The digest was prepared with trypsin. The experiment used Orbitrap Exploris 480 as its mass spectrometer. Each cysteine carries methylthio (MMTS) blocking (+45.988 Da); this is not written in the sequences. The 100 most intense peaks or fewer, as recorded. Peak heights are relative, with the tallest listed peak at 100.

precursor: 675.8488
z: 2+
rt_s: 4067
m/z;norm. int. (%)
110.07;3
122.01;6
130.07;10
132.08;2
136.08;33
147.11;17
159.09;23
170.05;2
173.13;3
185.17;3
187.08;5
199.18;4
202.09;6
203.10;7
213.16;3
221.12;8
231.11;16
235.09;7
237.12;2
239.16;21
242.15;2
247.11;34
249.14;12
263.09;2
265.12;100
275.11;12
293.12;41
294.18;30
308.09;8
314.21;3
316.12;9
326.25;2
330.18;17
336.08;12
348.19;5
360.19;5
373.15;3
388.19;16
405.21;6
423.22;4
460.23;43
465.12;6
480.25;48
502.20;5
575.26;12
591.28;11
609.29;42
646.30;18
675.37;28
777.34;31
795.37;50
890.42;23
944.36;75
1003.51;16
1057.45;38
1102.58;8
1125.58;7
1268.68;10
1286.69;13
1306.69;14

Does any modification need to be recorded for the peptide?
Yes: deamidation on N8.

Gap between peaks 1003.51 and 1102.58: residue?
The gap comes to 99.07. The residue that fits is valine (V), residue mass 99.07.

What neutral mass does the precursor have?
The expression (m/z − 1.00728) × 2 evaluates to 1349.683 Da.

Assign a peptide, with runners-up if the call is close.
FTVLLMAN[Deamidated]GPMR [secure]

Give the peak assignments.
y4 (460.23); y5 (575.26); y6 (646.30); y7 (777.34); y8 (890.42); y9 (1003.51); y10 (1102.58); b3 (348.19); b2-H2O (231.11); b3-H2O (330.18)

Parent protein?
Proliferation-associated protein 2G4 (EOD39_21179, A0A444UTG6, Acipenser ruthenus), residues 72 to 83 (not unique: other genes encoding it, 1).

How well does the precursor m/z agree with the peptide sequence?
Compared with the calculated m/z (675.8491), the error amounts to -0.4 ppm.

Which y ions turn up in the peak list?
y4, y5, y6, y7, y8, y9 and y10.